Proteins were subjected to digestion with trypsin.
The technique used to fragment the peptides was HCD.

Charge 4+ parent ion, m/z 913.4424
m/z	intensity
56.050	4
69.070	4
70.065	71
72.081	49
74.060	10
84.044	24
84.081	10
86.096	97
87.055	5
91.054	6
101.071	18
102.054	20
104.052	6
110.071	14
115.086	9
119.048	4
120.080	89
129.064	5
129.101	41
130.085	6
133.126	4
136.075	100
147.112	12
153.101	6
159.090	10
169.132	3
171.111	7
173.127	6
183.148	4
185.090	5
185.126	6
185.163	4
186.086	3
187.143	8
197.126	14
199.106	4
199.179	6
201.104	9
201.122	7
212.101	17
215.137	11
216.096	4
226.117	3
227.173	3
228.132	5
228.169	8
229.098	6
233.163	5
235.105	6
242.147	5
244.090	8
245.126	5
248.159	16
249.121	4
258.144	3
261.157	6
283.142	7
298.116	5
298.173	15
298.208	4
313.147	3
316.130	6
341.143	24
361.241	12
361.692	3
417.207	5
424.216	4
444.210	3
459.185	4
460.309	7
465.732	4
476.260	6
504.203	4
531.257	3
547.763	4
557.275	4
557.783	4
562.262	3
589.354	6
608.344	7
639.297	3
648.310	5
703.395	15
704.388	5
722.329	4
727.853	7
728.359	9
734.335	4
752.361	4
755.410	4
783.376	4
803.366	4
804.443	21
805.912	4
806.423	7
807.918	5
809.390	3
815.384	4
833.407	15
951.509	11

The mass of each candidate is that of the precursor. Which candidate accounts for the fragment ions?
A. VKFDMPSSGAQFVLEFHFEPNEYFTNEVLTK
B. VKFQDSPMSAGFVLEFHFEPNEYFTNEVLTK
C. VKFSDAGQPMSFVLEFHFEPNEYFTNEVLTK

Answer: C

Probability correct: 99%
Ion assignments:
136.075 imm Y
86.096 imm L/I
120.080 imm F
70.065 imm P
72.081 imm V
129.101 y1-H2O
341.143 internal EPN
84.044 imm E-H2O
804.443 y7
102.054 imm E
101.071 imm Q
212.101 internal PN
248.159 y2
833.407 b8
703.395 y6
110.071 imm H
197.126 internal LT-H2O
361.241 y3
147.112 y1
215.137 internal LT
951.509 y8
74.060 y1 2+
84.081 imm K-NH3
201.104 internal PM-CO
728.359 y12 2+ isotope
228.169 b2
187.143 internal LT-CO
244.090 internal NE
460.309 y4
727.853 y12 2+
235.105 internal FS
229.098 internal PM
130.085 y1-NH3
316.130 internal PMS
476.260 y8 2+
589.354 y5
104.052 imm M
87.055 imm N
648.310 b12 2+
417.207 b8 2+
129.064 internal AG
504.203 internal PNEY
815.384 b8-H2O
803.366 b21 3+
249.121 internal FT
465.732 b9 2+
783.376 y13-H2O 2+
216.096 internal TN
557.783 y9 2+
531.257 b10 2+
562.262 internal PMSFV
226.117 internal QP
186.086 internal GQ
639.297 b12-H2O 2+